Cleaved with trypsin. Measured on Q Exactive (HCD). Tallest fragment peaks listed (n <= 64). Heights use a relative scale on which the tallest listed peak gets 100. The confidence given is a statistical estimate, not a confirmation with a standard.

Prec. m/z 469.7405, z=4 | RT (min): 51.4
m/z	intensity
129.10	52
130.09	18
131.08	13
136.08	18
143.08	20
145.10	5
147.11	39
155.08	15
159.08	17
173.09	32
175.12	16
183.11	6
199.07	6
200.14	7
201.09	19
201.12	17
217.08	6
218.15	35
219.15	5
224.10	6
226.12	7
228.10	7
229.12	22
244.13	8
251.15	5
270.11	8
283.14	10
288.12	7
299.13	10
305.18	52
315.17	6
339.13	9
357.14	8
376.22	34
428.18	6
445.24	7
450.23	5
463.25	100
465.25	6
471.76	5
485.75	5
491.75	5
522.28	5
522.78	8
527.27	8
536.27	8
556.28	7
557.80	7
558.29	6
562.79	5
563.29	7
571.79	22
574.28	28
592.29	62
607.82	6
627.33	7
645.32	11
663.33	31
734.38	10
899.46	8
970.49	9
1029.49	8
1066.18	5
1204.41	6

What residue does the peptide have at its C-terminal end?
Lysine, K.

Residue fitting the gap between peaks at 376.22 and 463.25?
gap=87.03; residue=serine (S); residue mass=87.03

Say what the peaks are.
y1 +K 147.11, y2 +A 218.15, y3 +S 305.18, y4 +A 376.22, y5 +S 463.25, y6 +E 592.29, y7 +A 663.33, b2 +LD 229.12, b8 899.46, b8^2+ 450.23, b10^2+ +TA 536.27, b11^2+ +A 571.79, y1-18 129.10, y1-17 130.09, y2-18 200.14, y5-18 445.24, y6-18 574.28, y7-18 645.32, b9-18^2+ 491.75, b10-18^2+ 527.27, b11-18^2+ 562.79, a2 201.12, int SA-28 131.08, int AA 143.08, int AT-28 145.10, int AT-18 155.08, int SA 159.08, int AT 173.09, int ES-18 199.07, int EA 201.09, int ES 217.08, int ATA-18 226.12, int ATA 244.13, int AES-18 270.11, int AES 288.12, int ATAA 315.17, y2 isotope 219.15, b11-18^2+ isotope 563.29

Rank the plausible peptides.
LDEKRGEATAAAAESASAK
Assignment confidence: 98%

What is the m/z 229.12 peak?
The peak at m/z 229.12 belongs to b2, i.e. the first 2 residues (LD), charge 1+.

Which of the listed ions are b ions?
b2, b8, b10 and b11.

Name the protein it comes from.
Uncharacterized protein (LtaPh_0100600, A0A640K7S3, Leishmania tarentolae), residues 201 to 219.

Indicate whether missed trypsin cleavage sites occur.
2: after K4 and R5.